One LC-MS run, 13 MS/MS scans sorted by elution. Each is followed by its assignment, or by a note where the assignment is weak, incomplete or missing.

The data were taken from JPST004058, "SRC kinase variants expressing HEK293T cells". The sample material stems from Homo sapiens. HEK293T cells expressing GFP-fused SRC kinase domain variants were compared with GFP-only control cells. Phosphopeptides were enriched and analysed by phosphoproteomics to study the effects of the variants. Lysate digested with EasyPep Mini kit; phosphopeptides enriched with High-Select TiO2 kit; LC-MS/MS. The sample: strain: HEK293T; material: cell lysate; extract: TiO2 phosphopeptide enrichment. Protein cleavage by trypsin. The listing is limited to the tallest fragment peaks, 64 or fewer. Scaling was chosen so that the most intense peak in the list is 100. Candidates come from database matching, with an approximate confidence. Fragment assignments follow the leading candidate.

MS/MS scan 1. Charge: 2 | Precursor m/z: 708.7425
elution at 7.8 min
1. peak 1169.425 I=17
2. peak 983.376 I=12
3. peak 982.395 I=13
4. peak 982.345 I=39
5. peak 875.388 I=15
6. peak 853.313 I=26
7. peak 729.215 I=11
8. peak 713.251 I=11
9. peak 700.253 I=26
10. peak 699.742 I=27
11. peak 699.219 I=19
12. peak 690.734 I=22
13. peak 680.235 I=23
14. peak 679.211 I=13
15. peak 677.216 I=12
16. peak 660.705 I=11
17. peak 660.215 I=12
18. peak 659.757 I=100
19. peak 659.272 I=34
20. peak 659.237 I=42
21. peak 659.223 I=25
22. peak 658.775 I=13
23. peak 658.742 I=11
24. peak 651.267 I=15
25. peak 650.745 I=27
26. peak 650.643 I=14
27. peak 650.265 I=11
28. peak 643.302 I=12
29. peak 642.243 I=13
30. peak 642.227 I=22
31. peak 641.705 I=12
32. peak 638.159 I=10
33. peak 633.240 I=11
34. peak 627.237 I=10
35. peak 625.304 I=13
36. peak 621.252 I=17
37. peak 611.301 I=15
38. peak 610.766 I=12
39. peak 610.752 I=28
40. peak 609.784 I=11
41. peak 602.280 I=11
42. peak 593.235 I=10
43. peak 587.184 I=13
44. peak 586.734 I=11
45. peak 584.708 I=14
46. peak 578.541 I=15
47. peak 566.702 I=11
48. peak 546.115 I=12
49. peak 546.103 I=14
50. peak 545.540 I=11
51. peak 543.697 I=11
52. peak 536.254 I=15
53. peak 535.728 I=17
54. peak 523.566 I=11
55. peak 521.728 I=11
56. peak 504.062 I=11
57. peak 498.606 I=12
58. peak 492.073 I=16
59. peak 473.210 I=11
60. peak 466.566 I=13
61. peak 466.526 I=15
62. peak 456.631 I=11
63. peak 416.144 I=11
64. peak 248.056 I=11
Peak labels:
602.280,y5
659.757,p-H3PO4 2+
660.215,b7-H3PO4
680.235,y12 2+
699.742,p-H2O 2+
875.388,y8
Best candidate: GSDS[+79.9663]DSEGDNPEK
How sure: uncertain, 50%
Lower-ranked matches: GS[+79.9663]DSDSEGDNPEK (outside chance, 20%); GSDSDS[+79.9663]EGDNPEK (outside chance, 15%)
The doubt is over which residue is modified.
Measured neutral mass: 1415.470 Da

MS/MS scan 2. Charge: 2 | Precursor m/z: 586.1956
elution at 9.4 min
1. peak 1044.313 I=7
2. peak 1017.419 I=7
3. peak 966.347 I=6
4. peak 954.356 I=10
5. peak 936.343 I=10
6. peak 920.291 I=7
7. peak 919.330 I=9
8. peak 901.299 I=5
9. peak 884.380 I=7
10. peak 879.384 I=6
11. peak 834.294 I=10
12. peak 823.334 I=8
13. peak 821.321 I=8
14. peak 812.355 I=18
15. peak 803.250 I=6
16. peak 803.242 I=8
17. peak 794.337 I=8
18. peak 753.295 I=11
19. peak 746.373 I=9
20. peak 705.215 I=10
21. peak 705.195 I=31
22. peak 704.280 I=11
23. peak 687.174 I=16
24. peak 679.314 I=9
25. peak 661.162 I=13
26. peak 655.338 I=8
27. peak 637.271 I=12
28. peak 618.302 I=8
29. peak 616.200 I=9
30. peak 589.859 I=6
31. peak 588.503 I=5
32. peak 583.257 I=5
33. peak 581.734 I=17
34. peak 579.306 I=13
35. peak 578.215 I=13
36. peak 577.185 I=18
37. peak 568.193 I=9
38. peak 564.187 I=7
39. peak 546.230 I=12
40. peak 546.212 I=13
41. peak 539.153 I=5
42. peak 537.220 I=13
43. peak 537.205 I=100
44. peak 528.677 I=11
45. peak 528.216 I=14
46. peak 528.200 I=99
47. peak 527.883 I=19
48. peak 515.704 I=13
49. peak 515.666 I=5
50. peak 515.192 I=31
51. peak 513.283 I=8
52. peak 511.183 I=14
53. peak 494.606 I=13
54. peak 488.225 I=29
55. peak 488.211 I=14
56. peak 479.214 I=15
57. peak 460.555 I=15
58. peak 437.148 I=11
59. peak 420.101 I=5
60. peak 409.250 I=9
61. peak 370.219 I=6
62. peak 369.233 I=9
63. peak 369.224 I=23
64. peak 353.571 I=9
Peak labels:
369.224,y3
437.148,b4-H3PO4
537.205,p-H3PO4 2+
577.185,p-H2O 2+
637.271,y5
705.195,b6-H3PO4
821.321,y7-H3PO4
901.299,y7-H2O
936.343,y8-H3PO4
Best candidate: HDS[+79.9663]DTS[+79.9663]PPR
How sure: probable, 90%
Lower-ranked matches: HDS[+79.9663]DT[+79.9663]SPPR (outside chance, 5%)
The doubt is over which residue is modified.
Explained intensity: 24%
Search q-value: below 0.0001
Measured neutral mass: 1170.377 Da
Order not fixed by the main ion series: H1-D4, T5-S6, P7-R9

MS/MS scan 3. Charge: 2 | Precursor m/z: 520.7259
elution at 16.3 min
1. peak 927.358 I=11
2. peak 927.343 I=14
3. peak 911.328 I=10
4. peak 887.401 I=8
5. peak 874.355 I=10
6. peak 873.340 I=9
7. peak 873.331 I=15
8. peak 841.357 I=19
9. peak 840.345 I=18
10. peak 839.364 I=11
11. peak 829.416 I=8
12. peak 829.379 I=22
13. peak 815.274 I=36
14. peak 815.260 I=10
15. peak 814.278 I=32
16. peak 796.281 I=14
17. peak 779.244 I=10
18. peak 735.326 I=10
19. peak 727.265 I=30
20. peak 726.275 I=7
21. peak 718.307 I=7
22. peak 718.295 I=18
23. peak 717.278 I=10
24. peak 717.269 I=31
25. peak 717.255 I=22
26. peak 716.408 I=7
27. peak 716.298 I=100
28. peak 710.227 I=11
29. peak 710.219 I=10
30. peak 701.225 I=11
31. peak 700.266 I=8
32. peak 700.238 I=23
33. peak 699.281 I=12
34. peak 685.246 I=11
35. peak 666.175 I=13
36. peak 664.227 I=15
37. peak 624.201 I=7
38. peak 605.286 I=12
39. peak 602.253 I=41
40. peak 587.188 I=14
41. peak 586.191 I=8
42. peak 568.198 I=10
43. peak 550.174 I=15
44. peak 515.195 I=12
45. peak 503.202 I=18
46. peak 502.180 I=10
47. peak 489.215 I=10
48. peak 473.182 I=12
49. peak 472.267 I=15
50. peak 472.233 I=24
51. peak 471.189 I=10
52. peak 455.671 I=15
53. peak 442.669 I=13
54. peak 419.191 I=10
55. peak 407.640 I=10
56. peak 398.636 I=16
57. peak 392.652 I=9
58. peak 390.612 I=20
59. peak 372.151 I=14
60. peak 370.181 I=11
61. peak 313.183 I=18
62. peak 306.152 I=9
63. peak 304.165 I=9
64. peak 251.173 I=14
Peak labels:
304.165,y2
398.636,y6-H2O 2+
407.640,y6 2+
419.191,y3
455.671,y7-NH3 2+
586.191,y4
602.253,y5-H3PO4
700.238,y5
716.298,y6-H3PO4
796.281,y6-H2O
814.278,y6
829.379,y7-H3PO4
927.358,y7
Best candidate: LLNNS[+79.9663]DER
How sure: secure, 99%
Explained intensity: 31%
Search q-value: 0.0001
Measured neutral mass: 1039.437 Da
Order not fixed by the main ion series: E7-R8

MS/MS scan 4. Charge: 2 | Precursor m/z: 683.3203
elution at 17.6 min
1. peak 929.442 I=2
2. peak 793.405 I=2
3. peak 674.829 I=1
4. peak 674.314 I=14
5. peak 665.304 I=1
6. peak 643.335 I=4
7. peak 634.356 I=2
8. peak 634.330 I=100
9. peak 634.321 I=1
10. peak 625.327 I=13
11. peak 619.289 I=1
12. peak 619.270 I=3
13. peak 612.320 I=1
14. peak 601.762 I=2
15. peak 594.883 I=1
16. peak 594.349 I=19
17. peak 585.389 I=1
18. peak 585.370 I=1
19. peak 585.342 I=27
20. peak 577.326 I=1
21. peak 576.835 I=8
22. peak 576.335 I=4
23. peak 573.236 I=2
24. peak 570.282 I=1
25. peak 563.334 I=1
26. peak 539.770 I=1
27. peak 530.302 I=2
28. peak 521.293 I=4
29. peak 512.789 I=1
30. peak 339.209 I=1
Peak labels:
339.209,b3-H3PO4
573.236,y5
601.762,b10-NH3 2+
619.289,b5-H2O
634.330,p-H3PO4 2+
674.314,p-H2O 2+
793.405,b6
929.442,y8
Best candidate: RLS[+79.9663]SLRASTS[+79.9663]K
How sure: outside chance, 30%
Lower-ranked matches: RLS[+79.9663]SLRAS[+79.9663]TSK (outside chance, 15%); RLS[+79.9663]SLRAST[+79.9663]SK (outside chance, 5%)
The doubt is over which residue is modified.
Measured neutral mass: 1364.626 Da

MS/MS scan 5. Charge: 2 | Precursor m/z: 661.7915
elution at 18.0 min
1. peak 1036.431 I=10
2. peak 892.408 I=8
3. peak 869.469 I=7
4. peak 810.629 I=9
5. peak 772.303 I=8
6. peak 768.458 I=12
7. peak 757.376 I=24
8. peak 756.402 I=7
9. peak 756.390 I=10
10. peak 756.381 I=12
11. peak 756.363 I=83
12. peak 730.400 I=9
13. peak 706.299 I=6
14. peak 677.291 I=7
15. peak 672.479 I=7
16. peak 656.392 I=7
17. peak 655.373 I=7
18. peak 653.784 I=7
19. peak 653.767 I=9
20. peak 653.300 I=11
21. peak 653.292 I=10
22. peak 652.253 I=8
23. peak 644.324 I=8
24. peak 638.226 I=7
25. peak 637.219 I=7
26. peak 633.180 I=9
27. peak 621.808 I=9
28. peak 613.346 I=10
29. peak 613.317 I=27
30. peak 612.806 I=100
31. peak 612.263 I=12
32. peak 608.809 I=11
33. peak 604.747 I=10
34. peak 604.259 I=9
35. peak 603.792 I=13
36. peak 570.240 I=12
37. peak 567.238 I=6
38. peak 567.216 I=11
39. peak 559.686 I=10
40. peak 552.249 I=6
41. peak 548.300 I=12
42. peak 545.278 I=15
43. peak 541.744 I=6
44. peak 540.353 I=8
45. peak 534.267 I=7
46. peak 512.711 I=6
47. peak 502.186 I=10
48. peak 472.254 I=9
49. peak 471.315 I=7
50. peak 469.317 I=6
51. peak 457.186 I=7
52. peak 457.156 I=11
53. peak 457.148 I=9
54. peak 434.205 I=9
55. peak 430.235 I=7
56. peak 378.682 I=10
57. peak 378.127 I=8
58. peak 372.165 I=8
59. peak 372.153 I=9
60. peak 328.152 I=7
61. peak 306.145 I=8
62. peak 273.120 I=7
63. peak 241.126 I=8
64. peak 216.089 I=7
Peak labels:
378.682,y7 2+
430.235,y4
545.278,y5
567.216,b5
612.806,p-H3PO4 2+
756.363,y7
1036.431,y9
Best candidate: GTQS[+79.9663]IPNDSPAR
How sure: probable, 85%
Explained intensity: 31%
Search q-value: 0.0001
Measured neutral mass: 1321.568 Da
Order not fixed by the main ion series: G1-Q3, S4-I5, P6-N7, S9-R12

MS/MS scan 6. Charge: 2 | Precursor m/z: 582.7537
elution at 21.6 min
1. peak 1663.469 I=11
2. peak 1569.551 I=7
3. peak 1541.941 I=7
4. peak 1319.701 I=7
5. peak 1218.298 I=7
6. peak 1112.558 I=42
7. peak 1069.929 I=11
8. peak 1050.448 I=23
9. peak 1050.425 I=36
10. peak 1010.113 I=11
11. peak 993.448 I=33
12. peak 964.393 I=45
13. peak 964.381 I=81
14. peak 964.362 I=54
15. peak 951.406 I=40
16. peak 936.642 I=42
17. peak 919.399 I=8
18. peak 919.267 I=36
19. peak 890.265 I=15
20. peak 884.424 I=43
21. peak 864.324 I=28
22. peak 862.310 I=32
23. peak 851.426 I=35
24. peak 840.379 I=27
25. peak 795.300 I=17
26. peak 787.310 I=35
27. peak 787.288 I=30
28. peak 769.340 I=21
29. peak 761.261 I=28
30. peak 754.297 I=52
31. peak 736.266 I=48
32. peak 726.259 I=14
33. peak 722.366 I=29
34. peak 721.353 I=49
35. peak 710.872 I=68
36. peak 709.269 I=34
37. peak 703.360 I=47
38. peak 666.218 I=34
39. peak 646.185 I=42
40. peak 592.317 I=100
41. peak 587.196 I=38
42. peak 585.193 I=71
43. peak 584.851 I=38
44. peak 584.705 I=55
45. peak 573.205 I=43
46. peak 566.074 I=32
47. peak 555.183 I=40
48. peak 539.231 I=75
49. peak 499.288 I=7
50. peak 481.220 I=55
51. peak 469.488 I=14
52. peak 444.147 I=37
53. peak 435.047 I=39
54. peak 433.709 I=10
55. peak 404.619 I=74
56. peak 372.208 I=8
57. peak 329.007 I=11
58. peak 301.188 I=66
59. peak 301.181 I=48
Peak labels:
301.188,y3
444.147,b3
539.231,y8 2+
555.183,b4-H2O
573.205,b4
592.317,y5
721.353,y6
736.266,b5
864.324,b6
964.381,y7
Best candidate: SIY[+79.9663]EYQPGK
How sure: secure, 99%
Explained intensity: 27%
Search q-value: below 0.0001
Measured neutral mass: 1163.493 Da
Order not fixed by the main ion series: P7-K9

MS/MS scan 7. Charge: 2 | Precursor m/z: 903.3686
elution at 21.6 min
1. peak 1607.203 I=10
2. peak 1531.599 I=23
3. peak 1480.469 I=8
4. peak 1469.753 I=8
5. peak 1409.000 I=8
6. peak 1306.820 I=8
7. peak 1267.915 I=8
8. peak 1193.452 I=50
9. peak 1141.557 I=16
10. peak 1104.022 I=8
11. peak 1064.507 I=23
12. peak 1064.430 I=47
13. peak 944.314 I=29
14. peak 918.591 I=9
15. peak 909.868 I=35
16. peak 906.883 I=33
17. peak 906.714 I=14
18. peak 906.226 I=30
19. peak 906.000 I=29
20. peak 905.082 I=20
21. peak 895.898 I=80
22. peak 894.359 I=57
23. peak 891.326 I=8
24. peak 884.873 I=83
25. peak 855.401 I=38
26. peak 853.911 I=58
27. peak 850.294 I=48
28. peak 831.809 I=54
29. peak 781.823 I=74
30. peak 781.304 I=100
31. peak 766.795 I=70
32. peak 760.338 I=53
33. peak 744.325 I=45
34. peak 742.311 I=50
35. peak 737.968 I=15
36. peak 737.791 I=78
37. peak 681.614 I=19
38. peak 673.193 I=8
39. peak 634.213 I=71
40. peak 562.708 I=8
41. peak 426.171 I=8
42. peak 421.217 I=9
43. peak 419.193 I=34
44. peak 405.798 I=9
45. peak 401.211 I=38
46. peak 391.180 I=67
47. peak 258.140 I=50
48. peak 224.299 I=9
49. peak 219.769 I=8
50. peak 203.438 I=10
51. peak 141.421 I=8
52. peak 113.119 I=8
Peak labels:
258.140,y2-H2O
391.180,y3
419.193,b4
634.213,y4
737.791,y12 2+
742.311,b7
781.304,y13 2+
850.294,y6
855.401,b8
894.359,p-H2O 2+
1064.430,y8
1193.452,y9
Best candidate: MISSGHELTTDY[+79.9663]DEK
How sure: secure, 99%
Explained intensity: 41%
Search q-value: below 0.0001
Measured neutral mass: 1804.723 Da
Order not fixed by the main ion series: M1-I2, G5-H6, T10-D11, D13-K15

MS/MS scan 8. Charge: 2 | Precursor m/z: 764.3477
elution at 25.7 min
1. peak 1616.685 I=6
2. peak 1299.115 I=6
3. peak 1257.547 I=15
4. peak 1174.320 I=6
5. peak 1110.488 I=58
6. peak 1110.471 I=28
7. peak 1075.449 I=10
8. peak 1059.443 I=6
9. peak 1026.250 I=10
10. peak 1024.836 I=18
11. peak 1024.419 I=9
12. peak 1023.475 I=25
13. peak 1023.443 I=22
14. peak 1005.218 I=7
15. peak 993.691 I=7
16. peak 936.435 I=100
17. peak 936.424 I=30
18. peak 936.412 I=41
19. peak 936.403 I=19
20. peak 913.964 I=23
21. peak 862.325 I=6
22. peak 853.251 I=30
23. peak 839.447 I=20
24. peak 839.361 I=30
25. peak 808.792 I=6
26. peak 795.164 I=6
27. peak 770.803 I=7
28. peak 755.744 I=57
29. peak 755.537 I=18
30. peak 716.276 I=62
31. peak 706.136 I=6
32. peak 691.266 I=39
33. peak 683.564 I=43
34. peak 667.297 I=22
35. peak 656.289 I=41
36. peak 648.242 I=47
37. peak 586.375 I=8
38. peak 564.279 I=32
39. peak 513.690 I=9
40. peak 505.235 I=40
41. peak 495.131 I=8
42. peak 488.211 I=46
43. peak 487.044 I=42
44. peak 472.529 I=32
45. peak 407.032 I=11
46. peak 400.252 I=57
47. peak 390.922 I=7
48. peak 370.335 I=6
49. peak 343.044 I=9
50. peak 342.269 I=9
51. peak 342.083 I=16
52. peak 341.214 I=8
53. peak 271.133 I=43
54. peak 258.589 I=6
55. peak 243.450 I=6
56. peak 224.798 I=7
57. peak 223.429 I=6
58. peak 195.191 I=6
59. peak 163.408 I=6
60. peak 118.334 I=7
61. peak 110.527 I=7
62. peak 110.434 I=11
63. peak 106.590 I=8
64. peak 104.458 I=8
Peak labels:
488.211,b5-NH3
505.235,b5
839.361,y8
936.424,y9
1023.443,y10
1110.488,y11
1257.547,y12
Best candidate: GNVFSSPTAAGT[+79.9663]PNK
How sure: probable, 85%
Explained intensity: 18%
Measured neutral mass: 1526.681 Da
Order not fixed by the main ion series: G1-V3, T8-K15

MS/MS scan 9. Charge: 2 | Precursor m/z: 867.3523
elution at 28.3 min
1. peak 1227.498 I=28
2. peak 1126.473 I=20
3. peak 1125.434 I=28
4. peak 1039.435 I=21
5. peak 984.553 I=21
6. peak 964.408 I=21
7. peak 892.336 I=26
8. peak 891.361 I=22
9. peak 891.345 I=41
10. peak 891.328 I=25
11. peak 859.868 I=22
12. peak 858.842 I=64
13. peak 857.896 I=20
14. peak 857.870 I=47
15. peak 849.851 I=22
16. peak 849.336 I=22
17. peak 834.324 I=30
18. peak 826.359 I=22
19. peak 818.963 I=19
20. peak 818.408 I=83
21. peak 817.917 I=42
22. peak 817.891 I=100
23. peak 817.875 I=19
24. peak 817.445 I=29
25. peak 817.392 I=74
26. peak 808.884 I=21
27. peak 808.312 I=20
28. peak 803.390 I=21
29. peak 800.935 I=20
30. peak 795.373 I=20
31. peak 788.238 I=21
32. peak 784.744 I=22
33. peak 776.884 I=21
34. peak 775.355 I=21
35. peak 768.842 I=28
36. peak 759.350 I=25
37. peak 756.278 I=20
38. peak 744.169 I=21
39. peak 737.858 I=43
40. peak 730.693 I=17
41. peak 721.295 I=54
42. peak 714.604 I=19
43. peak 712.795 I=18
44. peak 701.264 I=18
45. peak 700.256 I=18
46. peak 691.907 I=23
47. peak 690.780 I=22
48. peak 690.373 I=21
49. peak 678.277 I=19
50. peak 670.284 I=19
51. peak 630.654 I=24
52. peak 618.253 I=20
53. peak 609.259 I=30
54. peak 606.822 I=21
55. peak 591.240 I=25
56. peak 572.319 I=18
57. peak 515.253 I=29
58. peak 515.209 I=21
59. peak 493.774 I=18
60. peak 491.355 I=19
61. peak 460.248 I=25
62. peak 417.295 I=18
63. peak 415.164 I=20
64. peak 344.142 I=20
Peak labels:
591.240,b5-H2O
609.259,b5
678.277,b6-H2O
721.295,y12 2+
834.324,y6
858.842,p-NH3 2+
891.345,y7
1125.434,y9
Best candidate: YESQTSFGSMY[+79.9663]PTR
How sure: favoured, 70%
Lower-ranked matches: YESQTSFGSMYPT[+79.9663]R (outside chance, 15%); YESQTSFGS[+79.9663]MYPTR (outside chance, 5%)
The doubt is over which residue is modified.
Measured neutral mass: 1732.690 Da

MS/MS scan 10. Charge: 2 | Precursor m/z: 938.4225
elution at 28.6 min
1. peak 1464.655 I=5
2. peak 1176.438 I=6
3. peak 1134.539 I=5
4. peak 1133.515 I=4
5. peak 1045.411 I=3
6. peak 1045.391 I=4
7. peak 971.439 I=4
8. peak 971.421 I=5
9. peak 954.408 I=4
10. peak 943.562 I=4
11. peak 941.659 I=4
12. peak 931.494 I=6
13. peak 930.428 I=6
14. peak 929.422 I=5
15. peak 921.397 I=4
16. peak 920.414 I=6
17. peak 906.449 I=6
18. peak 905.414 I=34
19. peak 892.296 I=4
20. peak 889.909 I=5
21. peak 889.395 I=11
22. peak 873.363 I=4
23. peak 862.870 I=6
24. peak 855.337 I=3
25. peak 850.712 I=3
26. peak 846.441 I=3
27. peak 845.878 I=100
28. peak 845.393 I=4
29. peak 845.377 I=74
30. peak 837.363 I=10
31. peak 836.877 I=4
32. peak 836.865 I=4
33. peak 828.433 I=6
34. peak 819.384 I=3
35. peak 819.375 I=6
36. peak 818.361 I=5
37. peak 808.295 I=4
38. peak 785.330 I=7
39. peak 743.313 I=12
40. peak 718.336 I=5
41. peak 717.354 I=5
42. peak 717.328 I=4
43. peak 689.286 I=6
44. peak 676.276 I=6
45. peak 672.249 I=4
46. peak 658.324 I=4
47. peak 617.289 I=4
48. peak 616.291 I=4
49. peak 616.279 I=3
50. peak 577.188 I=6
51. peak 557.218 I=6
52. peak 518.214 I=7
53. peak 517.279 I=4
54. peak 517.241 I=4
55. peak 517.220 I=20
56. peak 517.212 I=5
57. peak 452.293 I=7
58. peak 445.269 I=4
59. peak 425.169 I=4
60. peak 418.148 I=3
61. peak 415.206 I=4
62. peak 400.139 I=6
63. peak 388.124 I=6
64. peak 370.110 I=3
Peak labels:
400.139,y2-H2O
418.148,y2
517.220,y3
557.218,internal-PESNE
616.291,y4
672.249,internal-PESNED
717.328,y5
743.313,b7
836.865,y14-NH3 2+
845.377,y14 2+
845.878,y14 2+ isotope
905.414,y7
929.422,p-H2O 2+
954.408,b9-NH3
971.439,b9
1133.515,y9
Best candidate: VSPESNEDISTTVVY[+79.9663]R
How sure: probable, 90%
Explained intensity: 55%
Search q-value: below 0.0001
Measured neutral mass: 1874.830 Da
Order not fixed by the main ion series: V1-S2, P3-E7, D8-I9, S10-T11, Y15-R16

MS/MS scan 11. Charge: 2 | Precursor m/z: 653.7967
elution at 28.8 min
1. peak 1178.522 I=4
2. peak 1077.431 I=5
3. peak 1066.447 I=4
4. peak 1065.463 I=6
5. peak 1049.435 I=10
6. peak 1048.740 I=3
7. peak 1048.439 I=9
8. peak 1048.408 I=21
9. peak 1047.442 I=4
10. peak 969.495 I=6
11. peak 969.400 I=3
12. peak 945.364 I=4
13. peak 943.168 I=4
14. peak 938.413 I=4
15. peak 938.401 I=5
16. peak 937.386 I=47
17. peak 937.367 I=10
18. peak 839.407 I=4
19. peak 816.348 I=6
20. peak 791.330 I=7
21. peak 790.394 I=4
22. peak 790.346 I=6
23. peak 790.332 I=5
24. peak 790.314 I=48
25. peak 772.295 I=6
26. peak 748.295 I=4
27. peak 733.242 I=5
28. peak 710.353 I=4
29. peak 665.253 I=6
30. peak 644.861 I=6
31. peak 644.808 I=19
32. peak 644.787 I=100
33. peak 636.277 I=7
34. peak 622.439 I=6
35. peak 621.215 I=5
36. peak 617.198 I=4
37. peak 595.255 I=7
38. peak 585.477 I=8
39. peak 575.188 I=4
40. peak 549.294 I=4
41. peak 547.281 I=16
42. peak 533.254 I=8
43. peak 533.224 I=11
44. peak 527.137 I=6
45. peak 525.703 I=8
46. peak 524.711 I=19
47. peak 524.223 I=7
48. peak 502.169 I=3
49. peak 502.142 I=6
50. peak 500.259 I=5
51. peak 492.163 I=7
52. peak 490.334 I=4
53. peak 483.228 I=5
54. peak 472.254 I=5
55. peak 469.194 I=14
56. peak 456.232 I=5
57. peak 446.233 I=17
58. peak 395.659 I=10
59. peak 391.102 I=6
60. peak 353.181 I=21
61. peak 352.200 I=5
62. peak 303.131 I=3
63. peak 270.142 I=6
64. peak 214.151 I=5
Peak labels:
214.151,a2
352.200,b3-H2O
353.181,b3-NH3
391.102,internal-FY[+79.9663]
395.659,y6 2+
446.233,y4
469.194,y7 2+
524.223,y8-H2O 2+
524.711,y8-NH3 2+
533.224,y8 2+
547.281,y5
644.787,p-H2O 2+
772.295,y6-H2O
790.314,y6
937.386,y7
1047.442,y8-H2O
1048.408,y8-NH3
1178.522,y9
Best candidate: QLQFY[+79.9663]TEAAR
How sure: secure, 99%
Explained intensity: 58%
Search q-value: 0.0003
Measured neutral mass: 1305.579 Da
Order not fixed by the main ion series: E7-R10

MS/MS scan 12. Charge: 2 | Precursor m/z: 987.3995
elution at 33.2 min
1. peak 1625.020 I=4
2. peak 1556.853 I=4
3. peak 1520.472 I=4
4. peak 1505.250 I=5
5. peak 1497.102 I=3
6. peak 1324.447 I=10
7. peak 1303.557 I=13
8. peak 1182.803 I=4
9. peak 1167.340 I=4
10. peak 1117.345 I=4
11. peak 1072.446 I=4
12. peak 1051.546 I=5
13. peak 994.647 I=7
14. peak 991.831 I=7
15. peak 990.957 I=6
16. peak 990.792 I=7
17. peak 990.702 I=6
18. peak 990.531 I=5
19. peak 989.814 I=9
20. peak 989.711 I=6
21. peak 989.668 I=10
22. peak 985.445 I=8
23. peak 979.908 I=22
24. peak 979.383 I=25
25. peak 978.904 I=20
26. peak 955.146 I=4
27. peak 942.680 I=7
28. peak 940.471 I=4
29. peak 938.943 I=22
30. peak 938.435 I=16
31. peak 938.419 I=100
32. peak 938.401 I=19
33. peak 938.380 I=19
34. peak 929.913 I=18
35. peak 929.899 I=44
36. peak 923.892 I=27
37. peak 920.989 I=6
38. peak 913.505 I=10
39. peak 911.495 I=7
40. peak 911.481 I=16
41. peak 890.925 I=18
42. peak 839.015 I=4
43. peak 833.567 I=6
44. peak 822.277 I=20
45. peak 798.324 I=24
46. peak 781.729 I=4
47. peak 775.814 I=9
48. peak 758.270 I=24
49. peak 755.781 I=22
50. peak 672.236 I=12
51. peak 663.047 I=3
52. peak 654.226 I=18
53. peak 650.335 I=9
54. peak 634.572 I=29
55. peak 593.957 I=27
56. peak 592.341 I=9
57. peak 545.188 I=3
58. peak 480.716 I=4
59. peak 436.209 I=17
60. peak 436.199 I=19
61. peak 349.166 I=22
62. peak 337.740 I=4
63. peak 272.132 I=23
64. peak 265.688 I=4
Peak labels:
272.132,b2
349.166,y3
436.199,y4
650.335,y6
654.226,b5
938.401,p-H3PO4 2+
1324.447,b10
Best candidate: RDSQS[+79.9663]S[+79.9663]NEFLTISDSK
How sure: outside chance, 35%
Lower-ranked matches: RDS[+79.9663]QSS[+79.9663]NEFLTISDSK (outside chance, 30%); RDS[+79.9663]QS[+79.9663]SNEFLTISDSK (outside chance, 20%)
The doubt is over which residue is modified.
Measured neutral mass: 1972.784 Da

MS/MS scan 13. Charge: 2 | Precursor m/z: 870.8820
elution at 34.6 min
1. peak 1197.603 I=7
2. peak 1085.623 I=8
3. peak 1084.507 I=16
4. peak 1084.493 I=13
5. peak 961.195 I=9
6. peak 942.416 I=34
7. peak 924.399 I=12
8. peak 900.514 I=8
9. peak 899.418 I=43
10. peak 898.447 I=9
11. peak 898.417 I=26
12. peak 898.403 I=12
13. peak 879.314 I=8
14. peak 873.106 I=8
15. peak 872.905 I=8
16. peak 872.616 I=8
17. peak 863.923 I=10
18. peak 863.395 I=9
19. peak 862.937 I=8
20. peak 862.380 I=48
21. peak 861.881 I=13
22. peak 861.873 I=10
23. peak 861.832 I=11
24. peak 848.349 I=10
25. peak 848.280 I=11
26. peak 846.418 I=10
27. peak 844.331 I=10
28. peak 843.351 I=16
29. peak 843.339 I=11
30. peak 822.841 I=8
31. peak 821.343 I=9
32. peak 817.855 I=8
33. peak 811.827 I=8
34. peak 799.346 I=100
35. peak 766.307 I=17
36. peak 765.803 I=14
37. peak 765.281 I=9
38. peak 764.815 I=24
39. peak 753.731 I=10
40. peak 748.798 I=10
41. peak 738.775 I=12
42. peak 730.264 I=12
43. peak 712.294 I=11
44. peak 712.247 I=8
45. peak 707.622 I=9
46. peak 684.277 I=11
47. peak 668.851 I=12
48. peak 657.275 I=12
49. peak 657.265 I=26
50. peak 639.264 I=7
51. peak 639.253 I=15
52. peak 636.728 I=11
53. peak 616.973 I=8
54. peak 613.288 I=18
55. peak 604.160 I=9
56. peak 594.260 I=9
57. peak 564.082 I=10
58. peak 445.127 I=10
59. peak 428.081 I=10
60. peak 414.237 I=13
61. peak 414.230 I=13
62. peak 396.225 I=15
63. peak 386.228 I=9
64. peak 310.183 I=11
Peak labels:
396.225,b4-H2O
414.237,b4
613.288,y5
639.253,b5-H2O
657.265,b5
764.815,y12 2+
799.346,y7
821.343,y13 2+
843.339,b6
861.873,p-H2O 2+
862.380,p-NH3 2+
898.417,y8
924.399,b7-H2O
942.416,b7
1084.493,y9
Best candidate: VLNSY[+79.9663]WVGEDSTYK
How sure: secure, 99%
Explained intensity: 41%
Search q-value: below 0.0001
Measured neutral mass: 1739.749 Da
Order not fixed by the main ion series: N3-S4, G8-E9, D10-K14